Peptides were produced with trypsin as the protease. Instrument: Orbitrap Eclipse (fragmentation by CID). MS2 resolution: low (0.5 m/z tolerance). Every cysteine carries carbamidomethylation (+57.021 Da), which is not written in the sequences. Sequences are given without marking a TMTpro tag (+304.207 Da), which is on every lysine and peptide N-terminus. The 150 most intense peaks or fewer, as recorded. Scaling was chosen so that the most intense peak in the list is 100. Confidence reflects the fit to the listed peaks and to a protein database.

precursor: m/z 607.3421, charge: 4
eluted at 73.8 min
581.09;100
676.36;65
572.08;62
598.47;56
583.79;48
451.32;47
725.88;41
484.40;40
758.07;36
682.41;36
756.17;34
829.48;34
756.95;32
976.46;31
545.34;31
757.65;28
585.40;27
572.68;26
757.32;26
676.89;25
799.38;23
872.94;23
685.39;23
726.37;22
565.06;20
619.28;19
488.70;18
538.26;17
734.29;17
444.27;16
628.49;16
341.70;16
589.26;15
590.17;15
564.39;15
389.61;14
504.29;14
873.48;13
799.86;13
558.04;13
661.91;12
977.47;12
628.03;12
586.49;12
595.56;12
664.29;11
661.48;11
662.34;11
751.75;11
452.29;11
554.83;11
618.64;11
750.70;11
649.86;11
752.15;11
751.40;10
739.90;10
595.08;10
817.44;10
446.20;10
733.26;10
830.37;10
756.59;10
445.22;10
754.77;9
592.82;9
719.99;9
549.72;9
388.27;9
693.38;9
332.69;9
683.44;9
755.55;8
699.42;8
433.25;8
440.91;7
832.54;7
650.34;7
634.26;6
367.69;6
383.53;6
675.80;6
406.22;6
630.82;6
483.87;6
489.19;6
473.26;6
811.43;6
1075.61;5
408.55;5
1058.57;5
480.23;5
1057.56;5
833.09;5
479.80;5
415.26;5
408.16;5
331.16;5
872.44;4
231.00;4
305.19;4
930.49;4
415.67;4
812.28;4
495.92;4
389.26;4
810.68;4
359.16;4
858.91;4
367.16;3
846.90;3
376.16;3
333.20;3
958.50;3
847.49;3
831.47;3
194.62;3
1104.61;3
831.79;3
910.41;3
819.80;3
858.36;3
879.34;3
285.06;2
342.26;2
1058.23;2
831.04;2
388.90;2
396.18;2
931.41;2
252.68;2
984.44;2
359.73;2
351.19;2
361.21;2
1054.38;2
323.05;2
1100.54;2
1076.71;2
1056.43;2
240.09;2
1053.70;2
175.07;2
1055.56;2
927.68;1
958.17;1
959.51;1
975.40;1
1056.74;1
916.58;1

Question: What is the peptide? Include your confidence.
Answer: GAADDKGQVFFHTLGVR
P(correct): 99%
Lower-ranked matches: none close

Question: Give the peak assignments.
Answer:
m/z 331.16: y3+
m/z 433.25: b2+
m/z 444.27: y4+
m/z 488.70: y8++
m/z 504.29: b3+
m/z 538.26: y9++
m/z 545.34: y5+
m/z 583.79: b6++
m/z 619.28: b4+
m/z 676.36: b8++
m/z 682.41: y6+
m/z 683.44: y6+ isotope
m/z 725.88: b9++
m/z 734.29: b5+
m/z 799.38: b10++
m/z 829.48: y7+
m/z 830.37: y7+ isotope
m/z 872.94: b11++
m/z 976.46: y8+
m/z 977.47: y8+ isotope
m/z 1075.61: y9+
m/z 1076.71: y9+ isotope

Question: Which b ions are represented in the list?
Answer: b2, b3, b4, b5, b6, b8, b9, b10 and b11.

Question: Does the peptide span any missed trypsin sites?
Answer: missed=1; after K6.

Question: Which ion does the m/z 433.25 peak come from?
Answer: Peak at m/z 433.25, assigned b2+: the first 2 residues (GA), charge 1+.

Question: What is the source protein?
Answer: Acetylornithine deacetylase/Succinyl-diaminopimelate desuccinylase-related deacylase (KY5_5305, A0A291QFT8), residues 129 to 145 (not unique: other genes encoding it, 1).